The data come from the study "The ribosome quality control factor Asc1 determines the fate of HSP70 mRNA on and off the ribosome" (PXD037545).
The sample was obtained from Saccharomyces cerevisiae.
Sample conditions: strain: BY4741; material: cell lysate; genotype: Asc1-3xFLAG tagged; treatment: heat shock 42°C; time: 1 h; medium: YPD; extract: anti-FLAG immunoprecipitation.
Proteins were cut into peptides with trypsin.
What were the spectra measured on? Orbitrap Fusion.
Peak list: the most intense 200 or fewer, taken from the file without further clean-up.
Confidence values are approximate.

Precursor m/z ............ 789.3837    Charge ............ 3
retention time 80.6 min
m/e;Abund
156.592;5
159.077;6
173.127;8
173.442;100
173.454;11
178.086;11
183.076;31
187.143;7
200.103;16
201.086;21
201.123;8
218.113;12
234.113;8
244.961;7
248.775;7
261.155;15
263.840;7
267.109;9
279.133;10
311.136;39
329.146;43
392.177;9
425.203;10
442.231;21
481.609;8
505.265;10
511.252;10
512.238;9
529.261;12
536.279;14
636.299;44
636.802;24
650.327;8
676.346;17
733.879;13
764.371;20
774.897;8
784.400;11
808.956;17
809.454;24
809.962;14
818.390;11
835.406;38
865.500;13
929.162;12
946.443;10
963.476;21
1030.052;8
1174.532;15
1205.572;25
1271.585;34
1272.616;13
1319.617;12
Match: (fo)-TAQLSLQDYLNQQANNQFNK, likely, 80% / T(fo)AQLSLQDYLNQQANNQFNK, long shot, 10%
Taxon: Saccharomyces cerevisiae
Measured neutral mass: 2365.129 Da
Annotation (best match): 261.155 -> y2 | 536.279 -> y4 | 650.327 -> y5 | 764.371 -> y6 | 835.406 -> y7 | 963.476 -> y8 | 1205.572 -> y10 | 201.086 -> b2 | 329.146 -> b3 | 442.231 -> b4 | 529.261 -> b5 | 818.390 -> y7-17 | 946.443 -> y8-17 | 183.076 -> b2-18 | 311.136 -> b3-18 | 425.203 -> b4-17 | 511.252 -> b5-18 | 512.238 -> b5-17 | 173.127 -> internal LS-28 | 200.103 -> internal AQ | 201.123 -> internal LS